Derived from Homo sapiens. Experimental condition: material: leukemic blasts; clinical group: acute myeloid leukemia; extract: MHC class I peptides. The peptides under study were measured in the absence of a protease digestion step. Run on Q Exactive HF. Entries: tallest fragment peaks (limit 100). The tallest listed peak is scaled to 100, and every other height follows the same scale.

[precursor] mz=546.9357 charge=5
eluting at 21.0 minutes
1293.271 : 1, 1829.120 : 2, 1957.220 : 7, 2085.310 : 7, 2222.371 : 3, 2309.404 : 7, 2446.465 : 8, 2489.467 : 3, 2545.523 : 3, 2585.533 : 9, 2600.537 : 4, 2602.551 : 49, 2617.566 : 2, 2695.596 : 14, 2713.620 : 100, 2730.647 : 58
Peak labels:
| m/z | ion |
|---|---|
| 1829.12 | y15 |
| 1957.22 | y16 +K |
| 2085.31 | y17 +K |
| 2222.37 | y18 +H |
| 2309.40 | y19 +S |
| 2446.47 | y20 +H |
| 2545.52 | y21 +V |
| 2602.55 | y22 +G |
| 2585.53 | y22-NH3 |
| 1293.27 | y22-NH3++ |
| 2730.65 | p |
Proposed peptide: KGVHSHKKKKIRTSPTFRRPKTL (confidence 90%)
Elemental formula: C122H212N42O29 | Explained intensity: 56% | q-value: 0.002 | Protein: Large ribosomal subunit protein uL23 (RPL23A, P62750) | Position in protein: 30-52 | Residues whose order the peaks leave open: K9-L23